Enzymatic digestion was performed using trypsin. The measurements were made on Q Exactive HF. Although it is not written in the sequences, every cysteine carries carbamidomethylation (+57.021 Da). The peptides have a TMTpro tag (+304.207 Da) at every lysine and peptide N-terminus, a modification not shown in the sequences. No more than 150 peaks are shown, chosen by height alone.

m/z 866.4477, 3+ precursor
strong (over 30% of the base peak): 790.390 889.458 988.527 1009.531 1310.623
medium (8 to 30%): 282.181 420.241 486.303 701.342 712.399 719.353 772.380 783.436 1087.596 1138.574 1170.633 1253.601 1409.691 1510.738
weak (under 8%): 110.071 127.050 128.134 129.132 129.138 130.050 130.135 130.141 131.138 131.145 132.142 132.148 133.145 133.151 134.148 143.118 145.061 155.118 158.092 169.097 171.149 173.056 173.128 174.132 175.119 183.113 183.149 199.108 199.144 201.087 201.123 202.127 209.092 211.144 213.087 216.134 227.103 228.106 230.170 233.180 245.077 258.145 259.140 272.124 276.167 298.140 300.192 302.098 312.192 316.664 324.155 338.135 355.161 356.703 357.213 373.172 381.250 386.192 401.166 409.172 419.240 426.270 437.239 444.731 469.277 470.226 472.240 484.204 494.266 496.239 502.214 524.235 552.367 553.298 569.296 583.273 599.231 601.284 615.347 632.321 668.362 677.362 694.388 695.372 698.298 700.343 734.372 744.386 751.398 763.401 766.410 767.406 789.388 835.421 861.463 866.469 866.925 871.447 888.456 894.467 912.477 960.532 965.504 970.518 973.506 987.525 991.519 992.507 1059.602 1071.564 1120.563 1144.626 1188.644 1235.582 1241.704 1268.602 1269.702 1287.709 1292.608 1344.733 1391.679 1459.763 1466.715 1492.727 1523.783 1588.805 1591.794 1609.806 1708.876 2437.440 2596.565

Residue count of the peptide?
Residues: 22.

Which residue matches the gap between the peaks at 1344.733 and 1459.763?
The interval measures 115.030 and matches aspartate (D), residue mass 115.027.

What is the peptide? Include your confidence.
{"DPDSAVVVTVGDEPEAPEPITR": 0.99}

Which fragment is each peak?
y1 175.119
y2 276.167
y4 486.303
y5 615.347
y6 712.399
y6 2+ 356.703
y7 783.436
y8 912.477
y9 1009.531
y10 1138.574
y11 1253.601
y12 1310.623
y13 1409.691
y14 1510.738
y15 1609.806
y16 1708.876
b1 420.241
b3 632.321
b4 719.353
b5 790.390
b6 889.458
b7 988.527
b8 1087.596
b9 1188.644
b10 1287.709
b11 1344.733
b12 1459.763
b13 1588.805
y1-NH3 158.092
y2-NH3 259.140
y4-NH3 469.277
y6-H2O 694.388
y6-NH3 695.372
y7-NH3 766.410
y8-H2O 894.467
y9-H2O 991.519
y9-NH3 992.507
y10-H2O 1120.563
y11-H2O 1235.582
y12-H2O 1292.608
y13-H2O 1391.679
y14-H2O 1492.727
y15-H2O 1591.794
b4-H2O 701.342
b5-H2O 772.380
b6-H2O 871.447
b7-H2O 970.518
b9-H2O 1170.633
b10-H2O 1269.702
a6 861.463
a7 960.532
a8 1059.602
GD-CO internal 145.061
AP internal 169.097
VV-CO internal 171.149
GD internal 173.056
VT-CO internal 173.128
VT-H2O internal 183.113
PI-CO internal 183.149
EP-CO internal 199.108
VV internal 199.144
EA internal 201.087
VT internal 201.123
EP-H2O internal 209.092
PI internal 211.144
PD internal 213.087
EP internal 227.103
DE internal 245.077
SAV internal 258.145
VGD internal 272.124
VVT-H2O internal 282.181
PEA internal 298.140
VVT internal 300.192
GDE internal 302.098
PIT internal 312.192
PEP internal 324.155
SAVV internal 357.213
DSAV internal 373.172
VGDE internal 401.166
PEPI internal 437.239
PDSAV internal 470.226
PEAPE internal 524.235
PDSAVV internal 569.296
reporter 128.134
reporter 129.132
reporter 129.138
reporter 130.135
reporter 130.141
reporter 131.138
reporter 131.145
reporter 132.142
reporter 132.148
reporter 133.145
reporter 133.151
reporter 134.148
VT-CO internal M+1 174.132
VT internal M+1 202.127
EP internal M+1 228.106

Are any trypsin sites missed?
There are none.